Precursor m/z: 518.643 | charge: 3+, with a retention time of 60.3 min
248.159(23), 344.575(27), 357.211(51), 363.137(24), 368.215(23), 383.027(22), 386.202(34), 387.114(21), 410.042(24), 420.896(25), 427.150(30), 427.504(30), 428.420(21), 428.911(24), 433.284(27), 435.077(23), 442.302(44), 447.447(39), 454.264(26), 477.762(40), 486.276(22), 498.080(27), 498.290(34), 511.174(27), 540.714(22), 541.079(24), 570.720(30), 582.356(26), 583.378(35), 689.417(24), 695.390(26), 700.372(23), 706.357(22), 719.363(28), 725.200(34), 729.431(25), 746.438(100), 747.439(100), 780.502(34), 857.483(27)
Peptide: IKDLLPQGSIGALTK
Match confidence: probable
Other possibilities: none
PTMs: none | Matched intensity: 26% | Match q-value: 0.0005 | Protein: Leukocyte elastase inhibitor (LOC113059422, A0A6P6LGF5) | Location: 179-193 | Residues the ladder does not order: I1-D3, P6-Q7, S9-L13, T14-K15
Marked peaks: y2 248.159, b3 357.211, int QGSI 386.202, y10-NH3 2+ 477.762, y10 2+ 486.276, b5 583.378, y7 689.417, y8 746.438

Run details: Proteolysis was carried out with trypsin. Spectrometer: timsTOF Pro.